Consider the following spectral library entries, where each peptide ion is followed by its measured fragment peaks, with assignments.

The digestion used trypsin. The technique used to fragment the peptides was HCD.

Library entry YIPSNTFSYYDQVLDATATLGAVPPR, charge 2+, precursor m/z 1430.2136
(204.086,4)  (212.139,6)  (216.098,6)(internal-NT)
(249.159,21)(a2)  (251.104,5)(internal-SY)  (255.145,9)(y2-NH3)
(271.138,4)  (272.172,6)(y2)  (277.154,6)(b2)
(281.125,18)(internal-PSN-H2O)  (285.118,5)(internal-SNT-H2O)  (299.135,28)(internal-PSN)
(303.131,4)(internal-SNT)  (351.215,8)(y3-H2O)  (352.197,20)(y3-NH3)
(355.163,4)  (369.182,5)  (369.224,100)(y3)
(372.186,5)  (382.171,26)  (383.167,5)
(389.182,4)  (400.182,22)(internal-PSNT)  (401.191,5)
(468.295,14)(y4)  (502.235,5)  (519.254,6)
(529.245,12)  (547.247,7)(internal-PSNTF)  (596.351,18)(y6)
(614.267,5)  (616.274,7)  (617.265,6)
(709.433,8)(y7)  (734.316,4)  (737.347,4)
(751.348,5)  (752.327,5)  (762.314,6)
(780.326,8)  (810.476,13)(y8)  (881.519,9)(y9)
(943.390,6)  (982.568,15)(y10)  (991.525,4)
(1053.605,52)(y11)  (1075.442,5)  (1168.634,23)(y12)
(1281.714,41)(y13)  (1286.514,4)  (1380.782,15)(y14)
(1491.822,11)(y15-NH3)  (1508.843,25)(y15)  (1623.869,24)(y16)
(1624.853,21)  (1786.921,24)(y17)  (1949.954,13)
(1950.983,15)  (2037.032,19)(y19)  (2185.066,9)
(2286.112,6)  (2287.197,7)  (2538.016,5)
(2728.252,5)
Probability correct: 99%

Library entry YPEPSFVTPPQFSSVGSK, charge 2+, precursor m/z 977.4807
(136.076,96)(immonium Y)  (147.112,23)(y1)  (155.081,7)
(157.097,10)  (157.133,8)  (167.081,19)
(171.113,11)  (173.128,11)  (175.119,29)
(185.092,32)  (185.128,13)  (186.086,7)
(187.108,7)  (197.128,10)  (199.107,31)
(200.139,8)  (201.123,17)  (207.112,14)
(209.092,7)  (212.139,7)  (215.139,8)
(219.149,16)  (226.119,25)  (227.102,71)
(228.134,11)  (233.128,52)(a2)  (234.144,12)(y2)
(235.108,13)  (242.150,10)  (247.145,17)
(255.145,8)  (261.123,49)(b2)  (268.165,15)
(272.171,10)  (283.142,7)  (284.161,15)
(291.165,32)(y3)  (302.170,8)  (304.167,9)
(314.150,40)(internal-PSF-H2O)  (323.170,27)(internal-PPQ)  (332.160,44)(internal-PSF)
(372.156,9)(b3-H2O)  (390.166,20)(b3)  (390.234,10)(y4)
(403.236,16)  (415.198,8)  (431.229,17)(internal-PSFV)
(454.230,9)  (470.239,18)(internal-PPQF)  (477.267,14)(y5)
(514.265,10)  (532.278,9)(internal-PSFVT)  (557.276,14)
(564.301,13)(y6)  (626.299,10)  (711.362,14)(y7)
(743.378,12)  (905.444,10)  (936.477,19)(y9)
(1015.521,11)(y10-H2O)  (1033.530,100)(y10)  (1134.573,19)(y11)
(1525.780,8)
Probability correct: 99%

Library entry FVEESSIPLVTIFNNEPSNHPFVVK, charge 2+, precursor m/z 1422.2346
(201.123,20)  (211.144,100)  (219.149,94)(a2)
(229.118,43)  (241.081,43)  (242.149,17)
(245.128,40)  (246.180,19)(y2)  (247.144,90)(b2)
(259.091,66)  (263.138,17)  (270.144,24)
(287.211,17)  (301.129,19)  (310.103,17)
(310.212,53)(internal-PLV)  (313.154,23)  (315.206,16)
(316.164,17)  (328.114,39)(internal-EES-H2O)  (330.181,37)
(344.196,49)(internal-PFV)  (346.125,25)(internal-EES)  (358.162,25)(internal-VEE)
(376.187,53)(b3)  (377.183,52)  (379.124,40)
(393.250,54)  (397.135,31)  (400.196,18)
(408.199,21)  (411.261,27)(internal-SIPL)  (414.214,17)
(415.144,29)  (429.249,25)  (436.196,22)(internal-PSNH)
(445.202,17)  (505.229,65)(b4)  (506.333,19)
(528.236,20)  (536.272,16)  (564.262,20)
(589.369,67)(y5)  (643.271,36)  (661.286,22)(b6-H2O)
(679.289,15)(b6)  (708.419,17)  (726.428,17)(y6)
(779.386,24)  (1024.557,73)(y9)  (1028.548,18)
(1381.668,19)(y12)  (1419.715,16)  (1463.719,25)
(1464.723,25)  (1528.750,33)(y13)  (1529.760,44)(y13 iso1)
(1742.878,20)(y15)  (1743.867,34)(y15 iso1)  (1842.941,16)
(2035.070,24)(y18-NH3)  (2052.130,51)  (2053.098,89)
(2054.068,64)
Probability correct: 98%

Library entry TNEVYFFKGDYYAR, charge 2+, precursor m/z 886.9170
(129.066,15)  (129.102,36)  (130.095,3)
(136.075,64)(immonium Y)  (144.077,3)  (155.081,9)
(158.092,12)(y1-NH3)  (171.076,6)  (171.112,4)
(172.071,8)  (173.128,15)  (175.118,46)(y1)
(181.061,6)  (183.112,16)  (185.054,4)
(186.123,4)(internal-KG)  (188.102,7)(a2)  (198.087,8)(b2-H2O)
(199.071,16)(b2-NH3)  (201.123,23)  (216.097,100)(b2)
(216.118,7)  (226.082,8)(internal-NE-H2O)  (226.118,5)
(229.129,5)(y2-NH3)  (235.144,6)(internal-VY-CO)  (244.092,22)(internal-NE)
(246.154,6)(y2)  (263.138,4)(internal-VY)  (276.170,8)(internal-FK)
(282.181,9)  (283.143,16)(internal-YF-CO)  (299.139,11)
(301.150,6)(internal-KGD)  (309.153,5)  (311.138,7)(internal-YF)
(315.168,4)  (317.145,4)(a3)  (327.134,8)(b3-H2O)
(328.112,15)(b3-NH3)  (331.208,34)  (336.120,9)(internal-GDY)
(343.162,5)(internal-NEV)  (345.140,49)(b3)  (381.177,5)
(399.186,6)  (427.181,6)(b4-NH3)  (448.221,5)(internal-FKGD)
(572.282,38)(y4)  (744.335,14)(y6)  (818.419,7)
(861.865,4)  (872.430,14)(y7)  (873.423,5)
(1019.490,11)(y8)  (1048.465,5)  (1149.510,6)
(1166.564,11)(y9)  (1220.556,5)  (1232.583,4)
(1277.578,7)  (1329.638,8)(y10)  (1330.627,11)
(1374.621,5)
Probability correct: 99%